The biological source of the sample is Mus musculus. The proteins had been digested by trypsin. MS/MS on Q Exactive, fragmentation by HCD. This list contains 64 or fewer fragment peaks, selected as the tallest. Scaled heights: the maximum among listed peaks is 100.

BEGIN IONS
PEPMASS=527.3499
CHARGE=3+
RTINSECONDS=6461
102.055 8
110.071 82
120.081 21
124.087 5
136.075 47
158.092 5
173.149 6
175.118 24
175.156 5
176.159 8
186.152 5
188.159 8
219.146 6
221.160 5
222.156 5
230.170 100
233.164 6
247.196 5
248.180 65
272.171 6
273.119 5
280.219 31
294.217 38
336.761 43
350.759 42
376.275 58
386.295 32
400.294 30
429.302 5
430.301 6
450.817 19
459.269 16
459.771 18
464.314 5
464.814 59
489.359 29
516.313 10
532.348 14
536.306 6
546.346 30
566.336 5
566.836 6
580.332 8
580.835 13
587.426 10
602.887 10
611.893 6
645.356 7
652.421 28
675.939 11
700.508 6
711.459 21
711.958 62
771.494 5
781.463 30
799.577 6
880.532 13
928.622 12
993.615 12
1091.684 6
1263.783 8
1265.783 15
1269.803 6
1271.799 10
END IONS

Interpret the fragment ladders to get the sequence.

The neutral mass is 1579.028 Da for the 3+ precursor at m/z 527.3499.

y ladder, read from the C-terminal end, beginning with water plus a proton (19.018):
y1 376.275: +357.257 = K(+229.16)
y2 489.359: +113.084 = L/I
y3 652.421: +163.062 = Y
y4 781.463: +129.042 = E
y5 880.532: +99.069 = V
y6 993.615: +113.083 = L/I
Beyond the last y ion, up to the whole peptide (MH+): 586.42 = K(+229.16) with the terminal +229.16

Reading the b ions from the N-terminus, with a proton (1.007) as the start:
b1 587.426: +586.419 = K(+229.16) with the terminal +229.16
b2 700.508: +113.082 = L/I
b3 799.577: +99.069 = V
b4 928.622: +129.045 = E
b5 1091.684: +163.062 = Y
The last b ion falls 470.34 short of MH+ minus water, which corresponds to a mass that would fit K(+229.16) + L/I

Spectrum assigned to [TMT6plex]-K[TMT6plex]LVEYLK[TMT6plex] (calc. 1579.032 Da). These steps cannot tell L from I.

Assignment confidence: 99%
Peak labels: [(102.055, "Imm-E"), (136.075, "Imm-Y"), (230.170, "cleaved tag"), (294.217, "b1++"), (350.759, "b2++"), (376.275, "y1"), (400.294, "b3++"), (464.814, "b4++"), (489.359, "y2"), (546.346, "b5++"), (587.426, "b1"), (602.887, "b6++"), (652.421, "y3"), (700.508, "b2"), (781.463, "y4"), (799.577, "b3"), (880.532, "y5"), (928.622, "b4"), (993.615, "y6"), (1091.684, "b5")]